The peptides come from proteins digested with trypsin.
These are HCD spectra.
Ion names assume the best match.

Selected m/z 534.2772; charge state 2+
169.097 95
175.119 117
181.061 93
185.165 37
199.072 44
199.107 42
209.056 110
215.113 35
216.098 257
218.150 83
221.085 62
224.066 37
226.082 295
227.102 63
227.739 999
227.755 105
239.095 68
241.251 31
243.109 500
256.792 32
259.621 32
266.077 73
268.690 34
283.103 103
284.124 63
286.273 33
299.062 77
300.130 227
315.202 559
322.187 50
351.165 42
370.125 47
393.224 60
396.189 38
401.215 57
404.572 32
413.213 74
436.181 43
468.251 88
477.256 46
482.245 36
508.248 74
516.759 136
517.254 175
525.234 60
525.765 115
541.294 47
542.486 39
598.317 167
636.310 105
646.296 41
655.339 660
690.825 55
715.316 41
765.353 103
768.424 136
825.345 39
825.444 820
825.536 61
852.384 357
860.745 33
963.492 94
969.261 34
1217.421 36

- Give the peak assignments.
  y9 = 825.444 | y7 = 655.339 | y3 = 315.202 | b2 = 243.109 | b2-NH3 = 226.082 | b3 = 300.130 | y6 = 598.317 | y8 = 768.424 | p-NH3^2 = 525.765 | b3-NH3 = 283.103 | int(PA) = 169.097 | y10-H2O^2 = 468.251 | y2 = 218.150 | b4 = 413.213 | int(PE) = 227.102 | int(GPE) = 284.124 | y5 = 541.294 | y10^2 = 477.256 | int(PE-CO) = 199.107 | b4-NH3 = 396.189 | a2 = 215.113

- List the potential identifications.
  * NQGLGGPEPAK, probability 0.99

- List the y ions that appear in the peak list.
  y2, y3, y5, y6, y7, y8, y9 and y10.